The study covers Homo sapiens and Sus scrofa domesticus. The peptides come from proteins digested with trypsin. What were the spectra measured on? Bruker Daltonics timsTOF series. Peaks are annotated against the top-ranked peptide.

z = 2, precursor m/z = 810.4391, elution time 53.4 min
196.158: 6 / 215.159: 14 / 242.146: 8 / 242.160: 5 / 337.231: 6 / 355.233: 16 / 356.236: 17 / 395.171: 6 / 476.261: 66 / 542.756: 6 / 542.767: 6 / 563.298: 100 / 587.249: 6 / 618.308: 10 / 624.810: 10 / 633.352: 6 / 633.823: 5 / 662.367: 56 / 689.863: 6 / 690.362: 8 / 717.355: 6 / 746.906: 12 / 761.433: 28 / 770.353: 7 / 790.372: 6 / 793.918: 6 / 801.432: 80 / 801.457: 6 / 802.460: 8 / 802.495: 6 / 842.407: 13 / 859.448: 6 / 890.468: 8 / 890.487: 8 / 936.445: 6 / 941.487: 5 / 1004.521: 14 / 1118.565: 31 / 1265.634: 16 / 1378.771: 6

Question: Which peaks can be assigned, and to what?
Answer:
563.298 y5
801.432 prec-18(2+)
476.261 y4
662.367 y6
1118.565 y10
761.433 y7
355.233 b3
1265.634 y11
1004.521 y9
842.407 b7-17
624.810 y11-17(2+)
690.362 y12(2+)+i
890.468 y8
689.863 y12(2+)
941.487 b8-17

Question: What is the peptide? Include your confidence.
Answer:
1) QIIFNNEVVSPGFR, probability 0.99

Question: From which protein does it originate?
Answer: Gastric mucin (MUC5AC, O97867, Sus scrofa), residues 360 to 373.